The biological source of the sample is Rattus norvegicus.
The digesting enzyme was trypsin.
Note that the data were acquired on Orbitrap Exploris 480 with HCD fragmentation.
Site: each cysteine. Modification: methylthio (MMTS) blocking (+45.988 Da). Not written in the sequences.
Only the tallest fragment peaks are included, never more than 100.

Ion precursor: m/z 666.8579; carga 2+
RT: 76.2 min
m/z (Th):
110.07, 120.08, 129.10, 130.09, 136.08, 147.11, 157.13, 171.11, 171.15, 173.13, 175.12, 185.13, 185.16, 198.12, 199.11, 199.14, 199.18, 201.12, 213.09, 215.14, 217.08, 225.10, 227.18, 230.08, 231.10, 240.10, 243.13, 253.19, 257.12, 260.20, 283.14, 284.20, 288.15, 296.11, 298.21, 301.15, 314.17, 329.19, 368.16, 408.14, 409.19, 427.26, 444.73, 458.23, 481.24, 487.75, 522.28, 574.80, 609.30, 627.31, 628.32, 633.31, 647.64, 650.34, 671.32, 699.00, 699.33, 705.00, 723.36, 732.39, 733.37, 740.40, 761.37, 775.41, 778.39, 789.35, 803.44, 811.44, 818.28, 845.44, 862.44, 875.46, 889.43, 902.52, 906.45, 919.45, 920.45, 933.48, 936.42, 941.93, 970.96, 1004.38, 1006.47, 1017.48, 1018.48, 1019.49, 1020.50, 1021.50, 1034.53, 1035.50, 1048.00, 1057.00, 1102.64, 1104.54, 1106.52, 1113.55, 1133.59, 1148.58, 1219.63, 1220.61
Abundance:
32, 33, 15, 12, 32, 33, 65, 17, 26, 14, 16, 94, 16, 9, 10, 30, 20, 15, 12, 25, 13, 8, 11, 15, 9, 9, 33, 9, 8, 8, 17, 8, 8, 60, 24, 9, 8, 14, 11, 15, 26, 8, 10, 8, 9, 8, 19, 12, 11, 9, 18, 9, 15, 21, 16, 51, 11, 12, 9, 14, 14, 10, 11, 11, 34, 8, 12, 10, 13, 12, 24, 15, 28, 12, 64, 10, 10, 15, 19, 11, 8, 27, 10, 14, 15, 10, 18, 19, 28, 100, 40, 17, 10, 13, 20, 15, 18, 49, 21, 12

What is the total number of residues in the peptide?
Peptide length = 11 residues.

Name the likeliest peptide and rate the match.
LALEQQQLICK, probability 0.99

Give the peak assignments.
y(1)-H2O+ (129.10), y(1)-NH3+ (130.09), y(1)+ (147.11), a(2)+ (157.13), b(2)+ (185.13), y(2)+ (296.11), b(3)+ (298.21), int(ALE) (314.17), y(3)+ (409.19), b(4)+ (427.26), y(4)+ (522.28), y(9)++ (574.80), y(5)-NH3+ (633.31), y(5)+ (650.34), y(6)-NH3+ (761.37), y(6)+ (778.39), b(7)+ (811.44), y(7)-NH3+ (889.43), y(7)+ (906.45), y(8)-H2O+ (1017.48), y(8)-NH3+ (1018.48), y(8)+ (1035.50), y(9)+ (1148.58), y(10)+ (1219.63)

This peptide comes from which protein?
Calcium homeostasis endoplasmic reticulum protein (Cherp, D3ZAX5), residues 60 to 70.

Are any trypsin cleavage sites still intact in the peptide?
None were missed.